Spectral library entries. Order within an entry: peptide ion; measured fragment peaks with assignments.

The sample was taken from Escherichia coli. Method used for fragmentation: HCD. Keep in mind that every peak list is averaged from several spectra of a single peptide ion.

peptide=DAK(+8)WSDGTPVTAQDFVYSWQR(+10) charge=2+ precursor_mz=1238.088
90.095 56,
101.071 7 "immonium Q",
110.071 4,
120.081 6 "immonium F",
130.065 4,
132.081 4,
136.075 3 "immonium Y",
136.113 3,
137.116 100,
159.076 5 "a(2)+",
159.091 16 "immonium W",
169.133 6,
175.118 3,
185.127 15 "y(1)+",
187.071 4 "b(2)+",
193.142 3,
197.128 5,
199.180 3,
208.153 4,
218.137 3,
227.175 3,
242.149 4,
244.092 11,
280.165 3,
295.161 3,
300.154 4,
305.170 9 "b(3)-H2O+",
310.113 3,
313.185 4 "y(2)+",
315.129 11 "int AQD",
317.181 3,
323.180 6 "b(3)+",
338.206 3,
343.124 4,
357.176 6,
361.134 3 "int SDGT",
362.190 10,
410.207 3 "int FVY",
428.213 13,
481.264 3 "a(4)+",
491.249 5 "b(4)-H2O+",
496.275 4,
499.264 5 "y(3)+",
509.259 16 "b(4)+",
513.301 3,
529.202 3,
536.318 3,
541.298 8,
586.296 10 "y(4)+",
596.290 5 "b(5)+",
612.299 4 "int PVTAQD",
620.323 4,
665.305 4,
711.316 3 "b(6)+",
749.358 11 "y(5)+",
819.417 3,
848.426 4 "y(6)+",
890.456 3,
995.495 20 "y(7)+",
1110.522 5 "y(8)+",
1309.617 5 "y(10)+",
1410.664 6 "y(11)+",
1606.786 15 "y(13)+",
1764.849 3 "y(15)+"
Certainty: 0.99

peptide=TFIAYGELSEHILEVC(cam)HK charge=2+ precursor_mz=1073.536
185.128 5,
186.124 16,
201.124 5,
214.118 22,
216.134 5,
221.128 24 "a(2)+",
228.134 6,
229.118 7,
230.078 5,
249.124 45 "b(2)+",
261.160 7,
283.103 6,
284.088 5,
284.172 7 "y(2)+",
301.775 100,
301.797 41,
313.187 5,
347.288 5,
362.207 31 "b(3)+",
394.133 5,
429.174 6,
430.157 5,
433.245 20 "b(4)+",
444.202 17 "y(3)+",
497.989 8,
498.128 28,
498.218 5,
498.288 7,
529.225 7,
540.205 6,
543.271 18 "y(4)+",
559.219 6,
615.541 6,
654.008 5,
672.310 16 "y(5)+",
687.273 6,
688.263 5,
742.339 6,
771.642 12,
782.367 5 "b(7)+",
785.398 7 "y(6)+",
857.423 6 "y(14)++",
898.481 8 "y(7)+",
979.422 6,
1016.506 8,
1035.535 9 "y(8)+",
1056.521 6,
1094.252 6,
1094.368 5,
1130.554 7,
1228.626 6,
1229.616 8,
1251.608 5 "y(10)+",
1269.596 5,
1341.684 5,
1361.666 6 "b(12)+",
1384.959 8,
1550.756 20 "y(13)+",
1702.876 5 "b(15)+",
1713.818 10 "y(14)+",
1784.865 6 "y(15)+",
1785.867 8 "y(15)+ iso1",
1992.626 11,
2142.350 6
Certainty: 0.99

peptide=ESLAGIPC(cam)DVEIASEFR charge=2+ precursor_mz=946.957
120.081 4 "immonium F",
129.102 4,
136.076 9,
143.118 4,
146.950 3,
147.113 4,
173.128 4 "int SL-CO",
175.120 7 "y(1)+",
186.088 3,
187.145 6,
197.129 6,
199.071 5 "b(2)-H2O+",
201.124 6 "int SL",
215.139 6,
217.082 3 "b(2)+",
254.114 4,
254.150 4,
266.150 5,
284.160 4,
294.145 4,
298.176 8,
301.114 5,
311.172 12,
312.154 11 "b(3)-H2O+",
322.187 6 "y(2)+",
329.182 4 "int SLAG",
330.165 5 "b(3)+",
332.194 9,
371.192 3,
373.118 4 "int PC(cam)D",
380.219 3,
383.193 8 "b(4)-H2O+",
398.230 5,
412.220 5,
424.254 4,
430.233 5 "a(5)+",
440.213 15 "b(5)-H2O+",
447.220 24,
458.225 9 "b(5)+",
469.265 5,
526.290 3,
538.260 4 "y(4)+",
543.312 6,
553.299 5 "b(6)-H2O+",
560.307 7,
609.304 5 "y(5)+",
661.355 13,
661.805 11 "y(11)++",
722.387 6 "y(6)+",
774.433 5,
851.428 7 "y(7)+",
869.440 4,
887.444 3,
950.495 9 "y(8)+",
959.512 6,
1065.528 6 "y(9)+",
1066.519 3 "y(9)+ iso1",
1074.542 5,
1145.572 7,
1225.557 4 "y(10)+",
1231.604 3,
1322.606 100 "y(11)+",
1492.715 7 "y(13)+",
1493.697 4 "y(13)+ iso1"
Certainty: 0.99